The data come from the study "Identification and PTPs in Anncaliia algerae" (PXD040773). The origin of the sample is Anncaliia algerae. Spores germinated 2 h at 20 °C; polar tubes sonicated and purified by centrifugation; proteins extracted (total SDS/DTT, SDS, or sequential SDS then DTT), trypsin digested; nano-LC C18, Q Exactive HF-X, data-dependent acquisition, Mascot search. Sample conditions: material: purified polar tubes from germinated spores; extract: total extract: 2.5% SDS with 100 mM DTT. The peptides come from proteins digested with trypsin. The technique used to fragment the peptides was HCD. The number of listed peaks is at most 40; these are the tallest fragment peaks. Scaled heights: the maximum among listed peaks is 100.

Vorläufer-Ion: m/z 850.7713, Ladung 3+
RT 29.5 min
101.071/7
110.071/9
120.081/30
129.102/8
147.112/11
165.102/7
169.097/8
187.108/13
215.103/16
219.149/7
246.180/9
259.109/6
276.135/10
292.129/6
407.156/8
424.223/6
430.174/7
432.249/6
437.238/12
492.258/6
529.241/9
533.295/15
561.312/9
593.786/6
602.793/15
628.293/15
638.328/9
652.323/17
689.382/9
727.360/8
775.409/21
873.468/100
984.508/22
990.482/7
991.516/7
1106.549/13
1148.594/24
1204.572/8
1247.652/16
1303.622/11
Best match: VDSGFIRPGM[Oxidation]QVVFQPSGVTGEVK (0.90)
Modifications: oxidation on M10 | Calculated mass: 2549.2948 Da | Precursor mass error: -1.1 ppm | Matched intensity: 77% | Bonds covered: 11 of 23 | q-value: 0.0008 | Protein match: Tr-type G domain-containing protein (H312_02492, A0A059EYL3)
Ion assignments: 101.071 imm. Q, 120.081 imm. F, 129.102 y(1)-H2O, 147.112 y(1), 187.108 a(2), 215.103 b(2), 246.180 y(2), 276.135 internal-FQ, 292.129 internal-SGF, 407.156 internal-DSGF, 430.174 internal-PGM[Oxidation]Q, 432.249 y(4), 437.238 y(9)^2+, 492.258 y(10)-H2O^2+, 529.241 internal-PGM[Oxidation]QV, 533.295 y(5), 593.786 b(11)-H2O^2+, 602.793 b(11)^2+, 652.323 b(12)^2+, 689.382 y(7), 775.409 b(7), 873.468 y(9), 984.508 y(10)-NH3, 1148.594 y(11), 1204.572 b(11), 1247.652 y(12)